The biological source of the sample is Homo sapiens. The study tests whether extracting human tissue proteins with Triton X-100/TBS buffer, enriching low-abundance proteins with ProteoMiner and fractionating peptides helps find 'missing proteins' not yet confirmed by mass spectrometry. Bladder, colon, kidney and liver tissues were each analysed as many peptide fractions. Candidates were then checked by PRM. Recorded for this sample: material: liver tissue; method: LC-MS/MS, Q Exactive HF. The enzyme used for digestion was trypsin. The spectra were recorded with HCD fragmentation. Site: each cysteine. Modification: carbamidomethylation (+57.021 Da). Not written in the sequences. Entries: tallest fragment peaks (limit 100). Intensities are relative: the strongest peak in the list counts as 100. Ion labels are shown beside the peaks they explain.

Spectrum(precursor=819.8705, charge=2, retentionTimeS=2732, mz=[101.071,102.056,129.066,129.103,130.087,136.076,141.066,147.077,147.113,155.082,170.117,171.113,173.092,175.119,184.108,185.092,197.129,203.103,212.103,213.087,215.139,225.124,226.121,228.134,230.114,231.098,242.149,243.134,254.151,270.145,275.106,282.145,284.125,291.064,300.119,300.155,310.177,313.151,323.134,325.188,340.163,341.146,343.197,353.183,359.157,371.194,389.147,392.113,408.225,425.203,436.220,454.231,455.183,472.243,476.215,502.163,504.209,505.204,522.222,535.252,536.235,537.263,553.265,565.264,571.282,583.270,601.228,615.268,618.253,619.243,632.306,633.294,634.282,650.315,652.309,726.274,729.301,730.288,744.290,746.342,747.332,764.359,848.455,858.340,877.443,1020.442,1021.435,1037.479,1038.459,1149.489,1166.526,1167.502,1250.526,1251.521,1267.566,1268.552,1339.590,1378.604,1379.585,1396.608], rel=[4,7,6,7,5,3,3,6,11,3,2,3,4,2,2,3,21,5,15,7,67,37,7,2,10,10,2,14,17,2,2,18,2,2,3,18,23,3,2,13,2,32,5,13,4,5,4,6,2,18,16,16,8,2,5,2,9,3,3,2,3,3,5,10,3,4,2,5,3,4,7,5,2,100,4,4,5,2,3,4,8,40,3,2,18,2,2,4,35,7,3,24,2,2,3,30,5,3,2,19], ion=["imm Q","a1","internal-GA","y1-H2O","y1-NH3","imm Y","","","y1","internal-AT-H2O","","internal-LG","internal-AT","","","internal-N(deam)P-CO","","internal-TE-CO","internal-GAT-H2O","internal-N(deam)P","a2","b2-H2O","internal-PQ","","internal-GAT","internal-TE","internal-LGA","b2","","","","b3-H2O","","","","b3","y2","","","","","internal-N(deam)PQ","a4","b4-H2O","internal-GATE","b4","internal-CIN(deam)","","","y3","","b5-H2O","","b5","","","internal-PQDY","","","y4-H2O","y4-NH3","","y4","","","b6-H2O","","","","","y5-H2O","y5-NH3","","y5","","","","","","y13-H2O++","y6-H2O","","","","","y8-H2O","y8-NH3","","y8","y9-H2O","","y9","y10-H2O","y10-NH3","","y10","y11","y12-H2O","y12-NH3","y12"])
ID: ELGATECIN(deam)PQDYK
Posterior probability: 99%
Elemental formula: C69H107N17O27S | Monoisotopic mass: 1637.7243 Da | Precursor mass error: +1.3 ppm | Explained intensity: 73% | Cleavages seen: 10 of 13 | Order not fixed by the main ion series: E1-L2, C7-N9